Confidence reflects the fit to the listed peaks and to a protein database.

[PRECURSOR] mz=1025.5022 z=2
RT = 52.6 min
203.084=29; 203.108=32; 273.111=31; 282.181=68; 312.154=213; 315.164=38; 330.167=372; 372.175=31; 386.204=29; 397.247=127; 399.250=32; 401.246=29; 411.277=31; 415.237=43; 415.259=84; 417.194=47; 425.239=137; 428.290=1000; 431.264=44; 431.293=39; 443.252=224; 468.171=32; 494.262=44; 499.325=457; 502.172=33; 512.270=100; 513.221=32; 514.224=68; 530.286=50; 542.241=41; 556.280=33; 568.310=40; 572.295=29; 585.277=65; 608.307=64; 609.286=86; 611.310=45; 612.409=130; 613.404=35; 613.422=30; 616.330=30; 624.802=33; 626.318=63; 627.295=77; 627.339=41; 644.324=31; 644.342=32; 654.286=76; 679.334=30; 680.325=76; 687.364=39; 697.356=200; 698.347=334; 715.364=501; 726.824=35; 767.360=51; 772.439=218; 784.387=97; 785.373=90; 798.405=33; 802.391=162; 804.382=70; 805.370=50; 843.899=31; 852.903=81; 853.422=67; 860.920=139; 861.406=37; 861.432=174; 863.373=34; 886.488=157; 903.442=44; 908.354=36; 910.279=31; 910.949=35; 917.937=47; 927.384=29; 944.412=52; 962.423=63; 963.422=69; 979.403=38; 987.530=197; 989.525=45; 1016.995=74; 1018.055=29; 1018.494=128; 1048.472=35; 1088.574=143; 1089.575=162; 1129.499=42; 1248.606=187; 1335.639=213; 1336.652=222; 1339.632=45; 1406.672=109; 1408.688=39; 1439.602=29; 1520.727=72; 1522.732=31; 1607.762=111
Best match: ETVLSNASC(cam)TTNC(cam)LAPLAK (near certain)
Modifications: carbamidomethylation on C9 and carbamidomethylation on C13; Theoretical neutral mass: 2048.9871 Da; Precursor mass error: +1.4 ppm; Bonds covered: 13 of 18; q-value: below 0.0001; Stretches of unproven order: E1-V3, P16-K19
Identified fragments: 282.181 = internal LAP, 312.154 = b3-H2O, 315.164 = internal LSN, 330.167 = b3, 386.204 = internal LSNA, 425.239 = b4-H2O, 428.290 = y4, 443.252 = b4, 494.262 = y9++, 499.325 = y5, 512.270 = b5-H2O, 530.286 = b5, 612.409 = y6, 616.330 = a6, 624.802 = y11++, 626.318 = b6-H2O, 627.295 = b6-NH3, 644.324 = b6, 687.364 = a7, 697.356 = b7-H2O, 698.347 = b7-NH3, 715.364 = b7, 772.439 = y7, 784.387 = b8-H2O, 785.373 = b8-NH3, 802.391 = b8, 804.382 = y15++, 860.920 = y16++, 886.488 = y8, 944.412 = b9-H2O, 962.423 = b9, 963.422 = b9 isotope, 987.530 = y9, 1016.995 = precursor-NH3++, 1088.574 = y10, 1089.575 = y10 isotope, 1248.606 = y11, 1335.639 = y12, 1336.652 = y12 isotope, 1406.672 = y13, 1520.727 = y14, 1607.762 = y15

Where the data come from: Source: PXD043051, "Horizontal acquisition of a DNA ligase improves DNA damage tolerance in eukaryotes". Taxon: Adineta vaga. Recorded for this sample: material: whole animal soluble protein extract. Protease: trypsin. Data were collected on timsTOF Pro.